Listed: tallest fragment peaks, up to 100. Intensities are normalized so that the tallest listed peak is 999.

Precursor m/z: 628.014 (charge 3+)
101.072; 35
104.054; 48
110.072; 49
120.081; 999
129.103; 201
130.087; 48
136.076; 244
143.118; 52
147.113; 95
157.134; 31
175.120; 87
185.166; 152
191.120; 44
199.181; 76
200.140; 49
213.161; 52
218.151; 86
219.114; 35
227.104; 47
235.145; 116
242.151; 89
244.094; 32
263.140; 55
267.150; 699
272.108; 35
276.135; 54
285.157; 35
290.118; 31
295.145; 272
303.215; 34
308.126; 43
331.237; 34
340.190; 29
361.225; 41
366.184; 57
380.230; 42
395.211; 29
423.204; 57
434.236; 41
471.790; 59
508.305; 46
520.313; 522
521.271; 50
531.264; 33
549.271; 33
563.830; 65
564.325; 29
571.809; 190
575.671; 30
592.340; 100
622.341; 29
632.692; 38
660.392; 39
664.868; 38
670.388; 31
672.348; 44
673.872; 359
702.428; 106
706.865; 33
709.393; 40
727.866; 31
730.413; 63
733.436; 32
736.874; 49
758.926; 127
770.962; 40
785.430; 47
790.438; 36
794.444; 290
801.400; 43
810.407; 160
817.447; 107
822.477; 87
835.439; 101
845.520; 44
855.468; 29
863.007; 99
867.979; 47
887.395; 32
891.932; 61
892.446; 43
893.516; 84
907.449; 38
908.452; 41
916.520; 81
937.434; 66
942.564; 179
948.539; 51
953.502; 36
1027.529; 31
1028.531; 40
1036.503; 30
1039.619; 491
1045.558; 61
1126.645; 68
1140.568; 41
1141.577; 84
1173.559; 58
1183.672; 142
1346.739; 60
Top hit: FFAGIYGSPPGKSELLAK
Certainty: secure, 99%
Modified residues: none | Formula: C90H136N20O24 | Explained intensity: 63% | Cleavages seen: 14 of 17 | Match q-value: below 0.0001 | Protein match: phosphoglycolate phosphatase (DVU_0338, Q72F76) | Protein's organism: Nitratidesulfovibrio vulgaris | Precursor neutral mass: 1881.020 Da | Order taken from the database: G11-K12, S13-L15
What each peak is: 120.081 is imm. F; 129.103 is y(1)-H2O; 130.087 is y(1)-NH3; 136.076 is imm. Y; 147.113 is y(1); 191.120 is int FA-CO; 200.140 is y(2)-H2O; 218.151 is y(2); 219.114 is int FA; 242.151 is int AGI; 267.150 is a(2); 276.135 is int FAG; 295.145 is b(2); 308.126 is int YGS; 331.237 is y(3); 366.184 is b(3); 380.230 is int PPGK; 395.211 is a(4); 423.204 is b(4); 471.790 is y(9)²⁺; 520.313 is y(10)²⁺; 563.830 is y(11)²⁺; 592.340 is y(12)²⁺; 622.341 is precursor-NH3³⁺; 660.392 is y(6); 664.868 is y(13)-H2O²⁺; 673.872 is y(13)²⁺; 730.413 is y(14)²⁺; 758.926 is y(15)²⁺; 794.444 is y(16)²⁺; 845.520 is y(8); 867.979 is y(17)²⁺; 942.564 is y(9); 1039.619 is y(10); 1126.645 is y(11); 1183.672 is y(12); 1346.739 is y(13)

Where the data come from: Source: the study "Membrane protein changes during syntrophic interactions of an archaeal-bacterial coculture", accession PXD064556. Species in the dataset: Nitratidesulfovibrio vulgaris str. Hildenborough and Methanococcus maripaludis S2. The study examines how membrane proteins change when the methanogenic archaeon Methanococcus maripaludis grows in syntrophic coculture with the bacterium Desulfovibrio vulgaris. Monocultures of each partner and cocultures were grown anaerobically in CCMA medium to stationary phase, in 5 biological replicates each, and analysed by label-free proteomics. The sample: material: whole cells; medium: CCMA medium, anaerobic, 37 °C; time: stationary phase. The protease here was trypsin. Mass spectrometer Orbitrap Exploris 480, fragmentation HCD.